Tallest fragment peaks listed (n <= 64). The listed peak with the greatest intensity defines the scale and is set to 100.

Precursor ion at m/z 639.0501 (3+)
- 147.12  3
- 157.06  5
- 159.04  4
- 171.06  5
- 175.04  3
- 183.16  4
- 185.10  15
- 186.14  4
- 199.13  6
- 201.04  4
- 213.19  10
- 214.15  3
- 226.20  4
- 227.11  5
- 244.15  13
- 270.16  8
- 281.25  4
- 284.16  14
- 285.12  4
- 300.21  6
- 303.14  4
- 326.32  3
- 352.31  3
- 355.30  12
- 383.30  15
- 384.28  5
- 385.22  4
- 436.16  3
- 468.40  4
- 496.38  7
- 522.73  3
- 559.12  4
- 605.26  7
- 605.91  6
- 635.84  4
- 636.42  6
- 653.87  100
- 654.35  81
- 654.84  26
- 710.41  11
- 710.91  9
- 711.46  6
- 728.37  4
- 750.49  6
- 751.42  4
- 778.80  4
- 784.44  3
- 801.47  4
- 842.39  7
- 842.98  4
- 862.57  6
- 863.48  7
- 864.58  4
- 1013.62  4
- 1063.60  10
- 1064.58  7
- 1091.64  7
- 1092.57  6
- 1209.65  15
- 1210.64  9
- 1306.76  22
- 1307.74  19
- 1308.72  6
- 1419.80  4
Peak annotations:
y1 147.12
b2 171.06
y2-18 226.20
y2-17 227.11
y2 244.15
b3 284.16
a4 or y3-17 355.30
b4 383.30
b4+i 384.28
b5 496.38
y10(2+) 605.26
y5 636.42
y11(2+) 653.87
y12(2+) 710.41
y8 1013.62
y10 1209.65
y10+i 1210.64
y11 1306.76
y11+i 1307.74
y12 1419.80
Peptide: LGIVILPPVTEFYTKPK
ID confidence: 99%
Modifications: none; Formula: C94H151N19O23; Monoisotopic mass: 1914.1230 Da; Precursor error: +2.8 ppm; Explained intensity: 46%; Bonds covered: 10 of 16; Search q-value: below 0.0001; Source protein: Flavin prenyltransferase UbiX (ubiX, A9A5F6); Protein positions: 139-155; Protein's organism: Nitrosopumilus maritimus

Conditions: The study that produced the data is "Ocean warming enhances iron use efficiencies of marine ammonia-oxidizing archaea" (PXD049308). The origin of the sample is Nitrosopumilus maritimus SCM1. Sample details: strain: SCM1; material: whole cells; medium: trace metal clean medium with 1 mM ammonia. Digestion was done with trypsin. Measurements were performed with Orbitrap Fusion as the instrument. Fragment masses are of low resolution, good to about 0.5 m/z.